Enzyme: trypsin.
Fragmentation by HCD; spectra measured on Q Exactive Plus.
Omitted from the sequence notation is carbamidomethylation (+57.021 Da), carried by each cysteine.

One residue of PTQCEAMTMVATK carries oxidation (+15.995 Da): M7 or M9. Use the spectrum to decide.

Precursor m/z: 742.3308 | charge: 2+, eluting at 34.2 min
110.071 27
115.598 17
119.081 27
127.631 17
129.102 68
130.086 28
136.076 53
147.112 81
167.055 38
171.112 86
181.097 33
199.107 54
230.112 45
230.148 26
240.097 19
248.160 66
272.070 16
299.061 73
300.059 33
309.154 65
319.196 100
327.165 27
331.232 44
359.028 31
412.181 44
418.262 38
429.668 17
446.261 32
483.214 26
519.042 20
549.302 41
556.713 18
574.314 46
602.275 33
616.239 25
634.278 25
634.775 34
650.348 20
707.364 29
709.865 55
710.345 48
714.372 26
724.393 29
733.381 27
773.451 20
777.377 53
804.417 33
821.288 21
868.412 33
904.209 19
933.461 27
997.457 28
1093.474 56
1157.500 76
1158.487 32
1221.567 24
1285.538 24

y5 at 549.302 and y6 at 650.348: consistent with M7, not with M9. So it is M7: PTQCEAM[Oxidation]TMVATK.

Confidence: almost certain, 99%
Fragment matches: y1-H2O (129.102), y1-NH3 (130.086), y1 (147.112), a2 (171.112), b2-H2O (181.097), b2 (199.107), internal TQ (230.112), y2-H2O (230.148), y2 (248.160), b3-H2O (309.154), y3 (319.196), b3 (327.165), y4 (418.262), y5 (549.302), b5 (616.239), y11-H2O 2+ (634.278), y11-NH3 2+ (634.775), y6 (650.348), y8 (868.412), y9-CH4SO (933.461), y9 (997.457), y10 (1157.500), y11 (1285.538)